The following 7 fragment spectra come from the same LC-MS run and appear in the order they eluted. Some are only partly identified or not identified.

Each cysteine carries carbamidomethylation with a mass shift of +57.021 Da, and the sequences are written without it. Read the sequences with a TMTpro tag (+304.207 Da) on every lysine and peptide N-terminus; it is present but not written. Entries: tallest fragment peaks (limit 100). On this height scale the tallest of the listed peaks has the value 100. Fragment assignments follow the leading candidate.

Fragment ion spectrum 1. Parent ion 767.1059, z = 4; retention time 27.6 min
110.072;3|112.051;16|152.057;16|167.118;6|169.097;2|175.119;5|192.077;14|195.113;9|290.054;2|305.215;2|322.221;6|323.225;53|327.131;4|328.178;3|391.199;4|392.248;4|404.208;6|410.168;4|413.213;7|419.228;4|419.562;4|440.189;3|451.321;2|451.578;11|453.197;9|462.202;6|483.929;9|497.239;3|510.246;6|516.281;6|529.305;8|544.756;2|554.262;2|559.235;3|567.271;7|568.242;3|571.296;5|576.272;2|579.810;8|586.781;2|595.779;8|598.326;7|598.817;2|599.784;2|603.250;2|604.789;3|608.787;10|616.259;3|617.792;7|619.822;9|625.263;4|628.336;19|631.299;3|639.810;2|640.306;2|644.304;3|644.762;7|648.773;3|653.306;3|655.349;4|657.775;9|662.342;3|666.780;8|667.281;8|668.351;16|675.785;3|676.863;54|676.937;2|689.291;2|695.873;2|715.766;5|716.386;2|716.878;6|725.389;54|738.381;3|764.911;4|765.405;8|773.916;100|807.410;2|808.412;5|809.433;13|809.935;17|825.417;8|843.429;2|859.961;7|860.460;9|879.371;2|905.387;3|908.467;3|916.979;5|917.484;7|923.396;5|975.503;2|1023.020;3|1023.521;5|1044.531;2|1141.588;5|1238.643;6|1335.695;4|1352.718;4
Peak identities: 175.119 (y1) | 808.412 (y7) | 579.810 (y10++) | 628.336 (y11++) | 419.228 (y11+++) | 1352.718 (y12) | 676.863 (y12++) | 451.578 (y12+++) | 725.389 (y13++) | 483.929 (y13+++) | 773.916 (y14++) | 516.281 (y14+++) | 809.433 (y15++) | 859.961 (y16++) | 916.979 (y17++) | 1023.020 (y19++) | 392.248 (b1) | 529.305 (b2) | 1044.531 (y9-NH3) | 1141.588 (y10-NH3) | 571.296 (y10-NH3++) | 1238.643 (y11-NH3) | 619.822 (y11-NH3++) | 1335.695 (y12-NH3) | 668.351 (y12-NH3++) | 716.386 (y13-H2O++) | 716.878 (y13-NH3++) | 764.911 (y14-H2O++) | 765.405 (y14-NH3++) | 908.467 (y17-NH3++) | 598.326 (b3-H3PO4) | 655.349 (b4-H3PO4) | 328.178 (b4-H3PO4++) | 923.396 (b6-H3PO4) | 462.202 (b6-H3PO4++) | 568.242 (b8-H3PO4++) | 625.263 (b9-H3PO4++) | 675.785 (b10-H3PO4++) | 715.766 (b10-H2O++) | 167.118 (int PP-CO) | 169.097 (int AP) | 195.113 (int PP) | 327.131 (int PDN) | 110.072 (imm H) | 305.215 (tag ion) | 419.562 (y11+++ iso1) | 809.935 (y15++ iso1) | 860.460 (y16++ iso1) | 917.484 (y17++ iso1) | 1023.521 (y19++ iso1)
Putative peptide: SHS(+79.97)GTS(+79.97)PDNTAPPPPPPRPQPSHSR
P(correct): 80%
Also possible: SHS(+79.97)GT(+79.97)SPDNTAPPPPPPRPQPSHSR (15%)
Positional isomers that this scan does not fully resolve.
Protein's organism: Homo sapiens

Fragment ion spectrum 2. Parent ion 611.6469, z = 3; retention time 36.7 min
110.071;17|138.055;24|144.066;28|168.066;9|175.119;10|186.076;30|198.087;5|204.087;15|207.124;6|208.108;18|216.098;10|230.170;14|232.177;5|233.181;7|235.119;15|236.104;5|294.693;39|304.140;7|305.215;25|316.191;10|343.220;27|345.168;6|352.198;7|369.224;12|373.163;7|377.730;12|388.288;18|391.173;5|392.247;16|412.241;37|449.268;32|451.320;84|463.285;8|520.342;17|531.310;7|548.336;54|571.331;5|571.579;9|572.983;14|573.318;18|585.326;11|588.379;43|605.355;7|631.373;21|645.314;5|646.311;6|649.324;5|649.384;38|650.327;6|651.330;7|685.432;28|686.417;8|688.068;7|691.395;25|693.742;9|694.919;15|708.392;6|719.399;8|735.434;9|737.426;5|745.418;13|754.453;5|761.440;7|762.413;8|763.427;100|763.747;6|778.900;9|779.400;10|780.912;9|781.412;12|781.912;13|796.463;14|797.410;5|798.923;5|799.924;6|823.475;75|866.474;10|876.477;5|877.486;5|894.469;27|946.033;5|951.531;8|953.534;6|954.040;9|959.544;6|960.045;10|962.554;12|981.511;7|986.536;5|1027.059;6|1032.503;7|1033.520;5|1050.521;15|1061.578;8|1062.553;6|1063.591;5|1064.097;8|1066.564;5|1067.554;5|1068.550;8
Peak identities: 451.320 (y1) | 588.379 (y2) | 294.693 (y2++) | 685.432 (y3) | 343.220 (y3++) | 392.247 (b1) | 449.268 (b2) | 548.336 (b3) | 649.384 (b4) | 763.427 (b5) | 894.469 (b6) | 754.453 (y4-H3PO4) | 377.730 (y4-H3PO4++) | 631.373 (b4-H2O) | 745.418 (b5-H2O) | 1050.521 (b8-H3PO4) | 520.342 (a3) | 735.434 (a5) | 866.474 (a6) | 198.087 (int TN-H2O) | 207.124 (int PH-CO) | 216.098 (int TN) | 235.119 (int PH) | 110.071 (imm H) | 305.215 (tag ion)
Putative peptide: SGVTNMSS(+79.97)PHK
P(correct): 98%
Modified residues: phosphorylation on S8 | Error: +2.2 ppm | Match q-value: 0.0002 | Protein's organism: Homo sapiens | Order not shown by the fragments: S7-S8

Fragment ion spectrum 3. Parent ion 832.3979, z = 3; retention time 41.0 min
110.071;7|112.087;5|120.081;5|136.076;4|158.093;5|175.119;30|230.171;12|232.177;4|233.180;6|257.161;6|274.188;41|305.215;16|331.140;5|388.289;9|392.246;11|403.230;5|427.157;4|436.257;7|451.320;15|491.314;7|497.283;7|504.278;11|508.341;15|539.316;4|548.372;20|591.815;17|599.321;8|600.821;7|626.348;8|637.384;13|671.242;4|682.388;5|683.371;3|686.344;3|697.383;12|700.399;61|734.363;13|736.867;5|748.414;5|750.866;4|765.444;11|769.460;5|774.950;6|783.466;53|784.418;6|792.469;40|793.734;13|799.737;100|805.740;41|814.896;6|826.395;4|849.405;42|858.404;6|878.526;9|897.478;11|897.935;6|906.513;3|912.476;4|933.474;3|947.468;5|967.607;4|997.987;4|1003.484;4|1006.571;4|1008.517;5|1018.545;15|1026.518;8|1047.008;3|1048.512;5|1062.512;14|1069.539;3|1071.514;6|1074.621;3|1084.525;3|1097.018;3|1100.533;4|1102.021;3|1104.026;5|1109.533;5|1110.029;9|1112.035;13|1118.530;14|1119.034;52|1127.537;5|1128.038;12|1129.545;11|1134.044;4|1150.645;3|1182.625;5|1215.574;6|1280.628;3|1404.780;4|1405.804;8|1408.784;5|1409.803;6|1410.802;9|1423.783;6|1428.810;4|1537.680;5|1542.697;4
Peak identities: 175.119 (y1) | 274.188 (y2) | 403.230 (y3) | 504.278 (y4) | 700.399 (y6) | 392.246 (b1) | 539.316 (b2) | 626.348 (b3) | 697.383 (b4) | 784.418 (b5) | 912.476 (b6) | 1215.574 (b9) | 686.344 (b10++) | 750.866 (b11++) | 814.896 (b13++) | 158.093 (y1-NH3) | 257.161 (y2-NH3) | 682.388 (y6-H2O) | 683.371 (y6-NH3) | 897.478 (y9-H3PO4) | 1026.518 (y10-H3PO4) | 1182.625 (y11-H3PO4) | 591.815 (y11-H3PO4++) | 1003.484 (y19-H3PO4++) | 849.405 (b14-H3PO4++) | 897.935 (b15-H3PO4++) | 947.468 (b16-H3PO4++) | 997.987 (b17-H3PO4++) | 1062.512 (b18-H3PO4++) | 799.737 (precursor-H3PO4+++) | 826.395 (precursor-H2O+++) | 112.087 (imm R-NH3) | 120.081 (imm F) | 305.215 (tag ion)
Putative peptide: SFSASQSTDREGAS(+79.97)PVTEVR
P(correct): 99%
Modified residues: phosphorylation on S14 | Error: +2.3 ppm | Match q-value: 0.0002 | Protein's organism: Homo sapiens | Order not shown by the fragments: S7-D9, G12-A13, P15-V16

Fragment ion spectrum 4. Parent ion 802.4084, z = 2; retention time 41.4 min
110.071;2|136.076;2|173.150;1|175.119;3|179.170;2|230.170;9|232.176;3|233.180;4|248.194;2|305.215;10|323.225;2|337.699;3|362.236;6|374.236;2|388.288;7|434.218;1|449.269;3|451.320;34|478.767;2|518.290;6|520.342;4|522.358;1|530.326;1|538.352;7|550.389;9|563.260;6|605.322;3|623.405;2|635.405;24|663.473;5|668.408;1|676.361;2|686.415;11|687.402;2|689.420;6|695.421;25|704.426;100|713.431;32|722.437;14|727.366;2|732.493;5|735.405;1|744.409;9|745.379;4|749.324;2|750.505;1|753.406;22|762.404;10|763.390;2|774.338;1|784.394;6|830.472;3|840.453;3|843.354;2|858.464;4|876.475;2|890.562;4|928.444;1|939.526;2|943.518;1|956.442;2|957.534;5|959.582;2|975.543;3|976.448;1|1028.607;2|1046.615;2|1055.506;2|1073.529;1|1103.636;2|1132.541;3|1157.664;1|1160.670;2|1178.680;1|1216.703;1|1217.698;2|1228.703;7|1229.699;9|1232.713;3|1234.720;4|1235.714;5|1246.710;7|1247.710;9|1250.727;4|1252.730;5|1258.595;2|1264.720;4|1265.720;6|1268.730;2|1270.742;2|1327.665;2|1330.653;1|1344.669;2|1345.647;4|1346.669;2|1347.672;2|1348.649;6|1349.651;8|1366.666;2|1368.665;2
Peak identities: 451.320 (y1) | 550.389 (y2) | 663.473 (y3) | 830.472 (y4) | 362.236 (b1) | 449.269 (b2) | 774.338 (b5) | 732.493 (y4-H3PO4) | 890.562 (y6-H3PO4) | 518.290 (b3-H3PO4) | 605.322 (b4-H3PO4) | 676.361 (b5-H3PO4) | 843.354 (b6-H3PO4) | 956.442 (b7-H3PO4) | 1055.506 (b8-H3PO4) | 305.215 (tag ion)
Putative peptide: GSS(+79.97)SAS(+79.97)IVK
P(correct): 85%
Modified residues: phosphorylation on S3 and phosphorylation on S6 | Error: +6.6 ppm | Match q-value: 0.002 | Protein's organism: Homo sapiens | Order not shown by the fragments: S3-A5

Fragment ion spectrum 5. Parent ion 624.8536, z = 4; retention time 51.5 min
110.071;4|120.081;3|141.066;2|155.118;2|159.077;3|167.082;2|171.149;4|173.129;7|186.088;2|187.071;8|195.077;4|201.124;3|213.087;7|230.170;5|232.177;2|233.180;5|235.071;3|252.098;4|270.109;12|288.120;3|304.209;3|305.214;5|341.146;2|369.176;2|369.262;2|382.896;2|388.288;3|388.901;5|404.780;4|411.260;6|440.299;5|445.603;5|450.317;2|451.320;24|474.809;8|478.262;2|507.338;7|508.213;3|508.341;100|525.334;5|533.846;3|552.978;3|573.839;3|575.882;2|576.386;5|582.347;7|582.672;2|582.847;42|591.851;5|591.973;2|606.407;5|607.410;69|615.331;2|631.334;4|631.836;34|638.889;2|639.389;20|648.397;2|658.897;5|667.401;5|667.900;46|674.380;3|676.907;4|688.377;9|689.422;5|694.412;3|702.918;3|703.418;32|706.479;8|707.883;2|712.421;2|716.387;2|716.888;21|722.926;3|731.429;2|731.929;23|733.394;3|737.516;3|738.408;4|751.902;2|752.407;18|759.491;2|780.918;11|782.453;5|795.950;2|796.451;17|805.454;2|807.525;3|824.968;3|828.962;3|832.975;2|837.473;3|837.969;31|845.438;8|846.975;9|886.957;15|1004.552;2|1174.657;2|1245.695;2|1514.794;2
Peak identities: 451.320 (y1) | 508.341 (y2) | 607.410 (y3) | 304.209 (y3++) | 706.479 (y4) | 807.525 (y5) | 737.516 (b1) | 369.262 (b1++) | 404.780 (b2++) | 440.299 (b3++) | 631.836 (b6++) | 688.377 (b7++) | 716.888 (b8++) | 752.407 (b9++) | 780.918 (b10++) | 845.438 (b11++) | 474.809 (b4-H3PO4++) | 525.334 (b5-H3PO4++) | 582.847 (b6-H3PO4++) | 639.389 (b7-H3PO4++) | 667.900 (b8-H3PO4++) | 707.883 (b8-H2O++) | 703.418 (b9-H3PO4++) | 731.929 (b10-H3PO4++) | 796.451 (b11-H3PO4++) | 846.975 (b12-H3PO4++) | 886.957 (b12-H2O++) | 159.077 (int GE-CO) | 173.129 (int TV-CO) | 186.088 (int GAG) | 187.071 (int GE) | 201.124 (int TV) | 270.109 (int GET-H2O) | 288.120 (int GET) | 305.214 (tag ion)
Putative peptide: KAAS(+79.97)TDLGAGETVVGK
P(correct): 95%
Modified residues: phosphorylation on S4 | Error: +1.4 ppm | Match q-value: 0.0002 | Protein's organism: Homo sapiens | Order not shown by the fragments: S4-D6

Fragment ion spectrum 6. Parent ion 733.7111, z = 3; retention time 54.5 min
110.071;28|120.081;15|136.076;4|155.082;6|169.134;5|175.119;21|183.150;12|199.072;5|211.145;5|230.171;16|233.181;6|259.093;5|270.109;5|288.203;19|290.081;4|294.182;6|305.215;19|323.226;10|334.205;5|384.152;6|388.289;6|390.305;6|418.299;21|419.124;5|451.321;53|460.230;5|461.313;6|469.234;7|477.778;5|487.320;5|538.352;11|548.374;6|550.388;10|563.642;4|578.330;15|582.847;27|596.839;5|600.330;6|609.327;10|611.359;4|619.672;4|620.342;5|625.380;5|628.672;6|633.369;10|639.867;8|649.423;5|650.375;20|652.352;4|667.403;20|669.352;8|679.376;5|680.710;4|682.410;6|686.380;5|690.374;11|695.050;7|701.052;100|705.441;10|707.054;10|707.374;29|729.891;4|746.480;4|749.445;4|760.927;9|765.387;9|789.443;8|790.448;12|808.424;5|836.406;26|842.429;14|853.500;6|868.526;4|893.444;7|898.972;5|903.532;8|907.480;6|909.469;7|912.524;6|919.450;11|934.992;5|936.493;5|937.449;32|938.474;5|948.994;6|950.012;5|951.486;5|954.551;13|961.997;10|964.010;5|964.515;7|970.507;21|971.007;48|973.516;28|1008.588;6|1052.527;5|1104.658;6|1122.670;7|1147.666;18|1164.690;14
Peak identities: 175.119 (y1) | 288.203 (y2) | 951.486 (y8) | 1052.527 (y9) | 418.299 (b1) | 578.330 (b2) | 707.374 (b3) | 667.403 (y6-H3PO4) | 334.205 (y6-H3PO4++) | 853.500 (y8-H3PO4) | 954.551 (y9-H3PO4) | 477.778 (y9-H3PO4++) | 1164.690 (y11-H3PO4) | 582.847 (y11-H3PO4++) | 633.369 (y12-H3PO4++) | 842.429 (y15-H3PO4++) | 919.450 (b5-H2O) | 907.480 (b14-H3PO4++) | 964.010 (b15-H3PO4++) | 390.305 (a1) | 679.376 (a3) | 701.052 (precursor-H3PO4+++) | 419.124 (int CEE) | 305.215 (tag ion) | 964.515 (b15-H3PO4++ iso1)
Putative peptide: LCEETPITSVPRGS(+79.97)LR
P(correct): 98%
Modified residues: phosphorylation on S14 | Error: +1.1 ppm | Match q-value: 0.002 | Protein's organism: Homo sapiens | Order not shown by the fragments: E4-I7, S9-S14

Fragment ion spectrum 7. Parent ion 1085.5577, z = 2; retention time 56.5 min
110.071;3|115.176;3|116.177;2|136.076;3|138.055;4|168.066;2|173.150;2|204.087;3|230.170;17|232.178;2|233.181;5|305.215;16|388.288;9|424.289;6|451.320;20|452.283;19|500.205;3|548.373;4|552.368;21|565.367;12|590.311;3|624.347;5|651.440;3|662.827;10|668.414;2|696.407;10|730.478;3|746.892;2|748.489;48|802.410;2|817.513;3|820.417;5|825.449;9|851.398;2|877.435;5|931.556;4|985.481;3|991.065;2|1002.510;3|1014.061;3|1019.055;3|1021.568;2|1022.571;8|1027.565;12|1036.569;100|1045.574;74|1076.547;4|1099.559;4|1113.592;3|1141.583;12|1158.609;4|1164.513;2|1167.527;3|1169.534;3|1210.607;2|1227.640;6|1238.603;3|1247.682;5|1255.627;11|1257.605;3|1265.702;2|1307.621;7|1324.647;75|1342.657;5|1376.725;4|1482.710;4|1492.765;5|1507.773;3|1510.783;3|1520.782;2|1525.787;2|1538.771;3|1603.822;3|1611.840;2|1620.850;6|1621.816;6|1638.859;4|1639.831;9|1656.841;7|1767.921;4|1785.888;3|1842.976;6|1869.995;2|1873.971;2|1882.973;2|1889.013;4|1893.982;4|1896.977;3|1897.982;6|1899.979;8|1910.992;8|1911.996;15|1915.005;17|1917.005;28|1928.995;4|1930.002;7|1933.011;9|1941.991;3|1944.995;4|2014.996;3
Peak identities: 451.320 (y1) | 552.368 (y2) | 651.440 (y3) | 748.489 (y4) | 452.283 (b1) | 565.367 (b2) | 696.407 (b3) | 825.449 (b4) | 985.481 (b5) | 1141.583 (b6) | 1255.627 (b7) | 730.478 (y4-H2O) | 817.513 (y5-H3PO4) | 931.556 (y6-H3PO4) | 1247.682 (y8-H3PO4) | 624.347 (y8-H3PO4++) | 1376.725 (y9-H3PO4) | 1507.773 (y10-H3PO4) | 1620.850 (y11-H3PO4) | 1238.603 (b7-NH3) | 1324.647 (b8-H3PO4) | 662.827 (b8-H3PO4++) | 1520.782 (b10-H3PO4) | 1621.816 (b11-H3PO4) | 851.398 (b11-H2O++) | 424.289 (a1) | 668.414 (a3) | 1113.592 (a6) | 1036.569 (precursor-H3PO4++) | 1076.547 (precursor-H2O++) | 305.215 (tag ion)
Putative peptide: FLMECRNS(+79.97)PVTK
P(correct): 99%
Modified residues: phosphorylation on S8 | Error: +1.6 ppm | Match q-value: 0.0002 | Protein's organism: Homo sapiens | Order not shown by the fragments: none

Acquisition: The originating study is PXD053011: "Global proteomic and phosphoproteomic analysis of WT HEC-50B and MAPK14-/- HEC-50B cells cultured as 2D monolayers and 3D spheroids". The sample was prepared from Homo sapiens. Recorded for this sample: strain: HEC-50B; material: cells; time: 12 days culture; extract: phosphopeptides (Fe-NTA enrichment); mixed conditions: wild type and MAPK14 knockout, 2D monolayer and 3D spheroid; fraction: 3. Proteins were subjected to digestion with trypsin. Mass spectrometer: Orbitrap Exploris 480. Fragmentation method: HCD.